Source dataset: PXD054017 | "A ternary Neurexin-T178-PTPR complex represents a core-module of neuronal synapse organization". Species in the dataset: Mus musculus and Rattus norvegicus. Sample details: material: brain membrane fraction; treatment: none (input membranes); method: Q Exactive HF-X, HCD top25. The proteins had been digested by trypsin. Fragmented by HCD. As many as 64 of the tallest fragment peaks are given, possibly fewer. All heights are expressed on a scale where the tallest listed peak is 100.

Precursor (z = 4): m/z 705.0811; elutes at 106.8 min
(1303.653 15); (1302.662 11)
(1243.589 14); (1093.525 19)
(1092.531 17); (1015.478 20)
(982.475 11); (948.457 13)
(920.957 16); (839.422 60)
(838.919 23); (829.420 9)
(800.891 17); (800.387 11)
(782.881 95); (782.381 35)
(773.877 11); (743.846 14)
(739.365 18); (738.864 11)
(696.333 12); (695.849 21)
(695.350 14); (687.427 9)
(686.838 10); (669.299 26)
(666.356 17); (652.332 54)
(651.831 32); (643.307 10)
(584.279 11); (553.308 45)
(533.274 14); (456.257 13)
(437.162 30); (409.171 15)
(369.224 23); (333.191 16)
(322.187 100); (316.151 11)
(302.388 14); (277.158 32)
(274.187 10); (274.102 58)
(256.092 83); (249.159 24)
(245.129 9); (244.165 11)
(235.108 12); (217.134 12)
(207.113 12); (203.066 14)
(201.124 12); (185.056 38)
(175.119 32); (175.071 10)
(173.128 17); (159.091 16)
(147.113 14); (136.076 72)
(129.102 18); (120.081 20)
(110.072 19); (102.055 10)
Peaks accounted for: 147.113: y1 +K, 333.191: y2 +W, 533.274: y4 +AE, 686.838: y13^2, 743.846: y14^2 +N, 800.387: y15^2 +I, 316.151: b3 +VDT, 643.307: b6 +VNN, 129.102: y1-18, 102.055: immonium E, 110.072: immonium H, 159.091: immonium W, 800.891: y15^2 13C
Leading candidate: VDTVNNM(+15.99)ADELINSGHSDAATIAEWK
Estimated confidence: 90%
Alternatives: none close
Mods: oxidation on M7; Precursor mass error: +1.1 ppm; Matched intensity: 12%; Bond coverage: 8 of 25; Taxon: Mus musculus; Precursor neutral mass: 2816.295 Da; Order not fixed by the main ion series: V1-T3, V4-N6, M7-L11, S14-I22, A23-E24
Another precursor seems to contribute: DSAYISSSPLGSHQVFDFR, 3+, precursor 705.00. Ions: 175.119: y1, 203.066: b2, 274.102: b3, 322.187: y2, 437.162: b4, 584.279: y4, 948.457: y7, 1092.531: y9, 1302.662: y11